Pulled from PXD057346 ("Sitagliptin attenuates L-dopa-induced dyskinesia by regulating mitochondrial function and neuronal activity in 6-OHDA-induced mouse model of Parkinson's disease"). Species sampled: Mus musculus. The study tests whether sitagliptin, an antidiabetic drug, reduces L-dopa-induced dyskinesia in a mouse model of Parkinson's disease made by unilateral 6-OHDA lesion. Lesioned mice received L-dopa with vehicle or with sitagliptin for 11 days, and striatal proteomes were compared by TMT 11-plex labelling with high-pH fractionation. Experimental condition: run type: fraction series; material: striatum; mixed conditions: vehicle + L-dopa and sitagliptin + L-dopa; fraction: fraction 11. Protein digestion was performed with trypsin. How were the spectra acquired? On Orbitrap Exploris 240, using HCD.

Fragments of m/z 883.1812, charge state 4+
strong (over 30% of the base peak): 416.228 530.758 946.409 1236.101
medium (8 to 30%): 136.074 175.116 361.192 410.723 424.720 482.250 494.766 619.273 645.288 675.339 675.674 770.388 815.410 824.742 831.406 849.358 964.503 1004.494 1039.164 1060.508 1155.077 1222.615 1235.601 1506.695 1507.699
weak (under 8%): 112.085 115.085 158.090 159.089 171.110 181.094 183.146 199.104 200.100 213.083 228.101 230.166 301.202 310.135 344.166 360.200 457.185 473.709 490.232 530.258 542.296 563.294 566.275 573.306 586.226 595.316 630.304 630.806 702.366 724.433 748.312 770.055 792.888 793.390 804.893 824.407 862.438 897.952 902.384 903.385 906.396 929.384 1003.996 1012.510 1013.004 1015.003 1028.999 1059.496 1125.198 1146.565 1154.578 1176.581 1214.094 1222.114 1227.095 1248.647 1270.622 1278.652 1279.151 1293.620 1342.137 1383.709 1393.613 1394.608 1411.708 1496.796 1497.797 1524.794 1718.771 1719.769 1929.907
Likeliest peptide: (+229.16)-ADFREPN(+0.98)AQVSRPIPDIGGGYIPTEEEWR, 99%
PTMs: a TMT 6/10/11-plex tag on the N-terminus and deamidation on N7 | Elemental formula: C154[13C]4H238N41[15N]O50 | Theoretical neutral mass: 3528.7477 Da | Share of listed intensity explained: 69% | Bond coverage: 20 of 28 | Source protein: OCIA domain-containing protein 1 (Ociad1, Q9CRD0) | Residues: 5-33 | Taxon: Mus musculus | Observed mass: 3528.696 Da | Order not shown by the fragments: P6-N7, V10-I14, P15-D16
Fragment assignments: 112.085 (imm(R-NH3)); 136.074 (imm(Y)); 158.090 (y1-NH3); 159.089 (imm(W)); 171.110 (IG internal); 175.116 (y1); 181.094 (PT-H2O internal); 199.104 (PT internal); 200.100 (AQ internal); 213.083 (PN(+0.98) internal); 230.166 (tag ion); 301.202 (b1); 344.166 (y2-NH3); 360.200 (b4++); 361.192 (y2); 416.228 (b2); 424.720 (b5++); 457.185 (PTEE internal); 473.709 (y7++); 490.232 (y3); 530.758 (b7++); 563.294 (b3); 566.275 (b8++); 586.226 (PTEEE internal); 619.273 (y4); 630.304 (b9++); 630.806 (b9++ iso1); 675.339 (b16+++); 675.674 (b16+++ iso1); 702.366 (b4-NH3); 748.312 (y5); 770.055 (b20+++); 770.388 (b20+++ iso1); 792.888 (b12-NH3++); 793.390 (b12-NH3++ iso1); 824.407 (b21+++); 831.406 (b5-NH3); 849.358 (y6); 897.952 (b14-NH3++); 929.384 (y7-NH3); 946.409 (y7); 1003.996 (b16-NH3++); 1012.510 (b16++); 1013.004 (b16++ iso1); 1059.496 (y8); 1060.508 (b7); 1154.578 (b20++); 1227.095 (y22-NH3++); 1235.601 (y22++); 1236.101 (b21++); 1393.613 (y12); 1394.608 (y12 iso1); 1506.695 (y13); 1507.699 (y13 iso1); 1718.771 (y15); 1719.769 (y15 iso1)